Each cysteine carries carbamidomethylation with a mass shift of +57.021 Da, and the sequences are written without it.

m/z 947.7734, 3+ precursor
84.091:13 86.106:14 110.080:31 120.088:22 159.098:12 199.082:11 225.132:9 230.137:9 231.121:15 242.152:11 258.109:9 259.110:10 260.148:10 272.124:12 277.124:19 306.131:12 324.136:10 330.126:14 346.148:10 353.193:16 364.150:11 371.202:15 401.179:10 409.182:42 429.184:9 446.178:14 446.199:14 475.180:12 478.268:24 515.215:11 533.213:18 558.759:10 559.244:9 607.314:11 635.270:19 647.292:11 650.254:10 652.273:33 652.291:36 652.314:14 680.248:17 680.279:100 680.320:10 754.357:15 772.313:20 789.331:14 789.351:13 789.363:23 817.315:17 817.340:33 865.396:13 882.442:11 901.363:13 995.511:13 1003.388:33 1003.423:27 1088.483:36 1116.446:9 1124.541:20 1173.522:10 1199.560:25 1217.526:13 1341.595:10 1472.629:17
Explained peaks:
478.268,y4
607.314,y5 +E
754.357,y6 +F
882.442,y7 +Q
995.511,y8 +I
1124.541,y9 +E
446.178,b3 +RCE
533.213,b4 +S
680.279,b5 +F
817.340,b6 +H
409.182,b6^2+
1003.388,b8 +EG
1116.446,b9 +L
558.759,b9^2+
1217.526,b10 +T
231.121,y4-17^2+
865.396,y7-17
515.215,b4-18
258.109,b4-18^2+
1199.560,b10-18
1472.629,b12-18
1173.522,b19-18^2+
652.291,a5
789.351,a6
1088.483,a9
242.152,int IQ
364.150,int ESF
Match: RCESFHEGLTWSQVEIQFESMIK
Estimated confidence: 99%
Calculated mass: 2840.3262 Da; Precursor mass error: -9.8 ppm; Share of listed intensity explained: 52%; Bond coverage: 13 of 22; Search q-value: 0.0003

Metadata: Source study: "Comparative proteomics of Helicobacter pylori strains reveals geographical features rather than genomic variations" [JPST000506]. Experimental condition: organism: Helicobacter pylori. Proteolysis: trypsin.